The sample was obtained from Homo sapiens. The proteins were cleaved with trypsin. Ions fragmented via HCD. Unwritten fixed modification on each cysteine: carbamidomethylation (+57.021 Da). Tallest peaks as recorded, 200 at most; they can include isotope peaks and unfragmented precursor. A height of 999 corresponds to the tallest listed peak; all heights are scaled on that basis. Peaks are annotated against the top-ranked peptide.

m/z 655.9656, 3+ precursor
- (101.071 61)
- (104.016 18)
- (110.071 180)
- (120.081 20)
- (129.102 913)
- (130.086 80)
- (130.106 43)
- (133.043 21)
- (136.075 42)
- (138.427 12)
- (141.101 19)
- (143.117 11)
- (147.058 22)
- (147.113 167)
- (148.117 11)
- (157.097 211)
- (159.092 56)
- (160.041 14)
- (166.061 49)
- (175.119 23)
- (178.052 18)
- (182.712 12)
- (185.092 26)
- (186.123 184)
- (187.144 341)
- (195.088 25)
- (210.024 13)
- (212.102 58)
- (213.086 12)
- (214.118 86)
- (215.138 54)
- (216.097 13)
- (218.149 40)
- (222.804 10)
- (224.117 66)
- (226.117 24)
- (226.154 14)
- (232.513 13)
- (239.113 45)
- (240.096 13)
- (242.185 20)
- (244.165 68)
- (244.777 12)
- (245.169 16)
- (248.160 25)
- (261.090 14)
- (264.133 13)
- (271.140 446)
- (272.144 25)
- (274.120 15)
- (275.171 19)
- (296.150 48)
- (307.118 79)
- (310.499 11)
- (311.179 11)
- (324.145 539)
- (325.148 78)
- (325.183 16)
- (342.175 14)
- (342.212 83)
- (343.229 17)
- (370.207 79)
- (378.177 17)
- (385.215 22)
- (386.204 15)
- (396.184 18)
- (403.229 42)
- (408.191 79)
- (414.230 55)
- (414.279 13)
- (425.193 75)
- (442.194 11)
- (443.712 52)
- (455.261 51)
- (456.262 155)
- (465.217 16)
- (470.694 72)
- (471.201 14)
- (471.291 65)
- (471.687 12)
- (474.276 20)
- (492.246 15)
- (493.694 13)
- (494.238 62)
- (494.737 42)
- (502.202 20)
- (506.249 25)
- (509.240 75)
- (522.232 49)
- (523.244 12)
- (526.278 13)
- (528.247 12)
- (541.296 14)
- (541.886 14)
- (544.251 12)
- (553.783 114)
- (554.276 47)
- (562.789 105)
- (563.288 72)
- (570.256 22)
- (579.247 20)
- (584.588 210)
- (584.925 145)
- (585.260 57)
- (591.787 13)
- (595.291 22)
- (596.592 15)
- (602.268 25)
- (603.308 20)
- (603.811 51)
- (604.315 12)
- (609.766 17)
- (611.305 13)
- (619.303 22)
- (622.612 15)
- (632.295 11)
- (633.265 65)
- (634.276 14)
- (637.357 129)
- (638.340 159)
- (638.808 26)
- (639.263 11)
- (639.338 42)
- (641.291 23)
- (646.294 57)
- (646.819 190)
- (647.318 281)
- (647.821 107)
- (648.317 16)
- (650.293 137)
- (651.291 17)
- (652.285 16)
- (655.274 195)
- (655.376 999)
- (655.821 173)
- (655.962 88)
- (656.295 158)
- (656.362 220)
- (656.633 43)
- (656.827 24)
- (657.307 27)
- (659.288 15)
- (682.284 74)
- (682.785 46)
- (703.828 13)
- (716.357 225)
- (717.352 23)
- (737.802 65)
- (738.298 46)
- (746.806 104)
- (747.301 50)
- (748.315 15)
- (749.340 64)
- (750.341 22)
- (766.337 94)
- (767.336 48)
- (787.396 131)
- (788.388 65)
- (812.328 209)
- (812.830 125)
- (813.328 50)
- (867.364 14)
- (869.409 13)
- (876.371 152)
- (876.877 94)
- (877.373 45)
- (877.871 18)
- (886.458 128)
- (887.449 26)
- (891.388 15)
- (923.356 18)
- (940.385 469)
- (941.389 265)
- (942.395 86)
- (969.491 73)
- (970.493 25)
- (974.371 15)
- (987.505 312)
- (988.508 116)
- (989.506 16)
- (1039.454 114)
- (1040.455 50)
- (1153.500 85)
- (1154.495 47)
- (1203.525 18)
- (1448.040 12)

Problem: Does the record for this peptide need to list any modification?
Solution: None.

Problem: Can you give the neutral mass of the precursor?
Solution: Using (m/z − 1.00728) × 3, the mass is 1964.875 Da.

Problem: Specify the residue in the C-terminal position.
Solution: Lysine, symbol K.

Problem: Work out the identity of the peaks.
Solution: 147.11 [y1], 218.15 [y2], 378.18 [y3], 465.22 [y4], 522.23 [y5], 650.29 [y6], 443.71 [y8++], 494.24 [y9++], 1203.53 [y11], 602.27 [y11++], 682.28 [y12++], 746.81 [y13++], 812.33 [y14++], 541.89 [y14+++], 876.37 [y15++], 584.59 [y15+++], 215.14 [b2], 343.23 [b3], 474.28 [b4], 603.31 [b5], 129.10 [y1-H2O], 130.09 [y1-NH3], 633.27 [y6-NH3], 737.80 [y13-H2O++], 867.36 [y15-H2O++], 456.26 [b4-H2O], 187.14 [a2], 655.96 [parent+++], 101.07 [imm Q], 110.07 [imm H], 133.04 [imm C(cam)], 130.11 [y1-H2O isotope], 148.12 [y1 isotope], 494.74 [y9++ isotope], 584.93 [y15+++ isotope], 585.26 [y15+++ 2nd isotope], 604.32 [b5 isotope], 651.29 [y6 isotope], 656.30 [parent+++ isotope], 656.63 [parent+++ 2nd isotope], 682.79 [y12++ isotope], 738.30 [y13-H2O++ isotope], 747.30 [y13++ isotope], 812.83 [y14++ isotope], 813.33 [y14++ 2nd isotope], 876.88 [y15++ isotope], 877.37 [y15++ 2nd isotope], 877.87 [y15++ 3rd isotope]

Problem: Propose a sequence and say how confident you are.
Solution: TLKMECSETHVQGSCAK
Estimated probability: 0.99